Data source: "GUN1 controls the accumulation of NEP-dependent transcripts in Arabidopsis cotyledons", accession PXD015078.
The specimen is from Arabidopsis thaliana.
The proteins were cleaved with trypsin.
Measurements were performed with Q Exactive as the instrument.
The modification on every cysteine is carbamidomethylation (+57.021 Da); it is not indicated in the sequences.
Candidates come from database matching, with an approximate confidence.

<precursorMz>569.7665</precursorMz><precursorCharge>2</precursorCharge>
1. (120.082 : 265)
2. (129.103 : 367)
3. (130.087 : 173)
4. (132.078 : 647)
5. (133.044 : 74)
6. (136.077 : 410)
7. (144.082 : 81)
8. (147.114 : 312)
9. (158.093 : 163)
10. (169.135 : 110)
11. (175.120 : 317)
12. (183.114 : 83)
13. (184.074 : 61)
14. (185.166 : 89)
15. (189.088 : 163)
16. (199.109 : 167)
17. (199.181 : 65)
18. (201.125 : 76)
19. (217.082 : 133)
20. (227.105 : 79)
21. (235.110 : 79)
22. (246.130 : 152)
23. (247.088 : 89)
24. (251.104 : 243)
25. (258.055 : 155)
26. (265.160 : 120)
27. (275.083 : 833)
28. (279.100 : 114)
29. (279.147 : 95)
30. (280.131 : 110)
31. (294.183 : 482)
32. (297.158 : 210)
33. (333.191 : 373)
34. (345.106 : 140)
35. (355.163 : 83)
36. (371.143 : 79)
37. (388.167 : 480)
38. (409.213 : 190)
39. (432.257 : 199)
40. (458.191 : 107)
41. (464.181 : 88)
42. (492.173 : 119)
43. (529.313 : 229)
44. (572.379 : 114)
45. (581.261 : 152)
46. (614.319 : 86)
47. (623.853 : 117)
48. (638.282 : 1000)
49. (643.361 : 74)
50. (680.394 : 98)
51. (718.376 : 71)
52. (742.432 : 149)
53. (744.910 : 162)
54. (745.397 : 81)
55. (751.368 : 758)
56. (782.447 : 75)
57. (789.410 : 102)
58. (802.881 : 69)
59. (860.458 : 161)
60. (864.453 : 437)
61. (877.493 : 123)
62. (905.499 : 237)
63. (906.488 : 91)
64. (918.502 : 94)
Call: NCLIGGDDFK [almost certain, 99%]
PTMs: only the fixed ones | Elemental formula: C48H75N13O17S | Theoretical neutral mass: 1137.5125 Da | Mass error: +5.3 ppm | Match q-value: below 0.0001 | Measured neutral mass: 1137.518 Da | Order not fixed by the main ion series: N1-C2, G6-D7
Peak labels:
1. (120.082 : 265) [imm(F)]
2. (129.103 : 367) [y1-H2O]
3. (130.087 : 173) [y1-NH3]
4. (132.078 : 647) [unknown]
5. (133.044 : 74) [imm(C(cam))]
6. (136.077 : 410) [unknown]
7. (144.082 : 81) [unknown]
8. (147.114 : 312) [y1]
9. (158.093 : 163) [unknown]
10. (169.135 : 110) [unknown]
11. (175.120 : 317) [unknown]
12. (183.114 : 83) [unknown]
13. (184.074 : 61) [unknown]
14. (185.166 : 89) [unknown]
15. (189.088 : 163) [unknown]
16. (199.109 : 167) [unknown]
17. (199.181 : 65) [unknown]
18. (201.125 : 76) [unknown]
19. (217.082 : 133) [unknown]
20. (227.105 : 79) [unknown]
21. (235.110 : 79) [unknown]
22. (246.130 : 152) [unknown]
23. (247.088 : 89) [a2]
24. (251.104 : 243) [unknown]
25. (258.055 : 155) [b2-NH3]
26. (265.160 : 120) [unknown]
27. (275.083 : 833) [b2]
28. (279.100 : 114) [unknown]
29. (279.147 : 95) [unknown]
30. (280.131 : 110) [unknown]
31. (294.183 : 482) [y2]
32. (297.158 : 210) [unknown]
33. (333.191 : 373) [unknown]
34. (345.106 : 140) [GGDD internal]
35. (355.163 : 83) [unknown]
36. (371.143 : 79) [b3-NH3]
37. (388.167 : 480) [b3]
38. (409.213 : 190) [y3]
39. (432.257 : 199) [unknown]
40. (458.191 : 107) [unknown]
41. (464.181 : 88) [unknown]
42. (492.173 : 119) [unknown]
43. (529.313 : 229) [unknown]
44. (572.379 : 114) [unknown]
45. (581.261 : 152) [y5]
46. (614.319 : 86) [unknown]
47. (623.853 : 117) [unknown]
48. (638.282 : 1000) [y6]
49. (643.361 : 74) [unknown]
50. (680.394 : 98) [unknown]
51. (718.376 : 71) [unknown]
52. (742.432 : 149) [unknown]
53. (744.910 : 162) [unknown]
54. (745.397 : 81) [unknown]
55. (751.368 : 758) [y7]
56. (782.447 : 75) [unknown]
57. (789.410 : 102) [unknown]
58. (802.881 : 69) [unknown]
59. (860.458 : 161) [unknown]
60. (864.453 : 437) [y8]
61. (877.493 : 123) [unknown]
62. (905.499 : 237) [unknown]
63. (906.488 : 91) [unknown]
64. (918.502 : 94) [unknown]